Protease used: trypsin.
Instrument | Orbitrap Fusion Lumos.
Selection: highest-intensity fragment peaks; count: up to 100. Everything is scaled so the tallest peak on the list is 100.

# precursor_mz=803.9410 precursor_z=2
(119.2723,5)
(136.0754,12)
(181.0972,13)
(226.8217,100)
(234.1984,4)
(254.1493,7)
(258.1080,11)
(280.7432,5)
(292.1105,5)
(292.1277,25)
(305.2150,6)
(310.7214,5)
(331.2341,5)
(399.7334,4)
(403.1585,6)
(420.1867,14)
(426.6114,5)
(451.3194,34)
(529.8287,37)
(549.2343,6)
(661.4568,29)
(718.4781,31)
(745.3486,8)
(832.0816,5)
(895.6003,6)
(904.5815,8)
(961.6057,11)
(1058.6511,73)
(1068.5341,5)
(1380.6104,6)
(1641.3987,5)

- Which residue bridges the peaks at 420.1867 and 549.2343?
  It works out to 129.0476, which fits glutamate (E) (residue mass 129.0426).

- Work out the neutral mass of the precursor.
  1605.867 Da. Working: subtract the proton mass 1.00728 from the m/z, then multiply by 2.

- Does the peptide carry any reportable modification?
  Yes, the peptide carries a TMTpro tag on K12.

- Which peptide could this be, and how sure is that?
  YQQEPGVSGPLK(+304.21)
Confidence: 0.99

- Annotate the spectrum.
  451.3194: y(1), 661.4568: y(3), 718.4781: y(4), 904.5815: y(6), 961.6057: y(7), 1058.6511: y(8), 529.8287: y(8)++, 292.1277: b(2), 420.1867: b(3), 549.2343: b(4), 403.1585: b(3)-NH3, 254.1493: int. PGV, 258.1080: int. QE, 136.0754: imm Y, 305.2150: whole tag